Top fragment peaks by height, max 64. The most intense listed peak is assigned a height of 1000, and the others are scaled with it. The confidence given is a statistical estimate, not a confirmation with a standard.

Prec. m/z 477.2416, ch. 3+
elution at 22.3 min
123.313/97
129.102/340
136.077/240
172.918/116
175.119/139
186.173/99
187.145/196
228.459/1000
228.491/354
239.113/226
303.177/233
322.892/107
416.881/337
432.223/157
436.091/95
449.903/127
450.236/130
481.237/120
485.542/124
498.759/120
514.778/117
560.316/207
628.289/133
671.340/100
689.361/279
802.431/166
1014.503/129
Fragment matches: y5 689.361, y2 303.177, b2 239.113, y4 560.316, y6 802.431, y3 432.223, y1 175.119, b4 481.237, y5-H2O 671.340
Peptide matches:
1. HTIEM[+15.9949]IEKEQR (almost certain)
Chemical formula: C59H100N18O21S
Theoretical neutral mass: 1428.7031 Da
Precursor error: -0.1 ppm
Bond coverage: 8 of 10
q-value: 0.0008
Protein: PHD finger protein 3 (PHF3, Q92576)
Neutral mass: 1428.703 Da
Order not fixed by the main ion series: H1-T2, I3-E4

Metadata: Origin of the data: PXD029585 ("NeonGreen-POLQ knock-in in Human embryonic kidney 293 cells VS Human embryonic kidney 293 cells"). In terms of species, the sample is from Homo sapiens. Experimental condition: strain: HEK-293T; material: nuclear extract; extract: mNeonGreen-Trap immunoprecipitation. The protein sample was treated with trypsin for digestion. Fragmentation by HCD; spectra measured on Orbitrap Exploris 480.